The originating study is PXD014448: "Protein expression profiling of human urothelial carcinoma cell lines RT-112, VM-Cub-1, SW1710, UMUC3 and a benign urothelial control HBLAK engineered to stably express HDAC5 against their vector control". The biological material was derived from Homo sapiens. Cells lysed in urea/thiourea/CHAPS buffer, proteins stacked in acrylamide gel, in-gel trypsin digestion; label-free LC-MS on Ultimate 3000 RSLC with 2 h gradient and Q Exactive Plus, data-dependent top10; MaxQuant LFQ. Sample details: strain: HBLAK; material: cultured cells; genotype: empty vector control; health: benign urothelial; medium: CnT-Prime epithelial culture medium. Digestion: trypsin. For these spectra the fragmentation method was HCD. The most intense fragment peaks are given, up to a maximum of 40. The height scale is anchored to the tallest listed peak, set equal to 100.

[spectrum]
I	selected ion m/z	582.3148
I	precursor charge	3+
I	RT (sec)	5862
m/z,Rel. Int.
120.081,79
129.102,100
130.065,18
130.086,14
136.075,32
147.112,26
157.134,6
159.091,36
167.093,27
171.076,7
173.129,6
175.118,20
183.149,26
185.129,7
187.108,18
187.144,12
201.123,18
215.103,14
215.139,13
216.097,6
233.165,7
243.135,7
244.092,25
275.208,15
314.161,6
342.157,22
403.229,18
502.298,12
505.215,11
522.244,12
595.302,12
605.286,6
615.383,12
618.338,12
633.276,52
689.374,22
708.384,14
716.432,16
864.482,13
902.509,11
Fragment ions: 120.081 -> immonium F | 129.102 -> y1-H2O | 130.086 -> y1-NH3 | 136.075 -> immonium Y | 147.112 -> y1 | 159.091 -> immonium W | 167.093 -> a1 | 187.144 -> int(TL-CO) | 201.123 -> y2-NH3 | 215.139 -> int(TL) | 314.161 -> a2 | 342.157 -> b2 | 403.229 -> y5 | 502.298 -> y6 | 505.215 -> b3 | 605.286 -> a4 | 615.383 -> y7 | 633.276 -> b4 | 716.432 -> y8 | 902.509 -> y9
ID: [Carbamidomethyl]-HFYQPIWTLVGAGAK, likely; or H[Carbamidomethyl]FYQPIWTLVGAGAK, unlikely
The site of the modification is ambiguous.
Precursor neutral mass: 1743.923 Da